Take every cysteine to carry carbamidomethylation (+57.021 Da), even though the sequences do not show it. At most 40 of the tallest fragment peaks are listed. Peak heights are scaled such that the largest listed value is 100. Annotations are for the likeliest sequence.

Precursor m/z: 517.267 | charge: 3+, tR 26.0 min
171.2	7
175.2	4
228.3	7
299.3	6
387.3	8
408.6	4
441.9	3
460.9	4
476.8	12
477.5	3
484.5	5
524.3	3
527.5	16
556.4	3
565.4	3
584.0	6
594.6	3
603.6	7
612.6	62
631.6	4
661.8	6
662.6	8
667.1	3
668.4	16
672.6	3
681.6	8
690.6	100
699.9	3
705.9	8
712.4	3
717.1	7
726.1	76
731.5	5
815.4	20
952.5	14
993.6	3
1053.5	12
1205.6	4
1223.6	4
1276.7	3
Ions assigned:
  175.2 y1
  387.3 y3
  524.3 y4
  668.4 y6
  815.4 y7
  952.5 y8
  476.8 y8²⁺
  1053.5 y9
  527.5 y9²⁺
  584.0 y10²⁺
  1223.6 y11
  612.6 y11²⁺
  661.8 y12²⁺
  690.6 y13²⁺
  726.1 y14²⁺
  171.2 b2
  228.3 b3
  1205.6 y11-H2O
  681.6 y13-H2O²⁺
Match: VAGVGLTHFGSHPDR
How sure: very high, 99%
Modified residues: none; Molecular formula: C68H104N22O20; Explained intensity: 81%; Cleavages seen: 12 of 14; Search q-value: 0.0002

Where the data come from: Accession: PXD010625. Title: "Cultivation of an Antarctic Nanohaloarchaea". Sample details: run type: fraction series; organism: Candidatus Nanohaloarchaeum antarcticus with Halorubrum lacusprofundi (enrichment co-culture); material: cells (whole cell protein extract); extract: SDS-PAGE gel slice, in-gel trypsin digest; fraction: gel slice below 52 kDa. The digestion used trypsin. The spectra were recorded on Orbitrap Fusion Lumos. Expect fragment mass errors of up to 0.5 m/z.